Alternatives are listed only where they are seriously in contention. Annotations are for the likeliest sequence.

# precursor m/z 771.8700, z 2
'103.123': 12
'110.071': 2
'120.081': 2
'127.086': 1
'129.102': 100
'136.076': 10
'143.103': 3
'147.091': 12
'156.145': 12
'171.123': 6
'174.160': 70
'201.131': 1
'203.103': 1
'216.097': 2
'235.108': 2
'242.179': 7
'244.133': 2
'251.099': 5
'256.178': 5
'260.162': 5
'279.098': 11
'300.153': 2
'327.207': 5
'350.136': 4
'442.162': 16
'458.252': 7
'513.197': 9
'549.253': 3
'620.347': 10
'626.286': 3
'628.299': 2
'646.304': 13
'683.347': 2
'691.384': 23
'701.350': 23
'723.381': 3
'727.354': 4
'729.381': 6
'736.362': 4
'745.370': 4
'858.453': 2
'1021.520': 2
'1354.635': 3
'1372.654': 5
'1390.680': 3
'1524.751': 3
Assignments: y(5) = 549.253; y(6) = 646.304; y(7) = 745.370; y(8) = 858.453; y(9) = 1021.520; b(2) = 279.098; b(3) = 350.136; y(1)-H2O = 129.102; y(6)-H2O = 628.299; y(7)-H2O = 727.354; a(2) = 251.099; imm(Y) = 136.076
Peptide: YDAATYIVPN(+0.98)GETK (80%)
Measured neutral mass: 1541.725 Da

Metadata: Proteolysis: trypsin.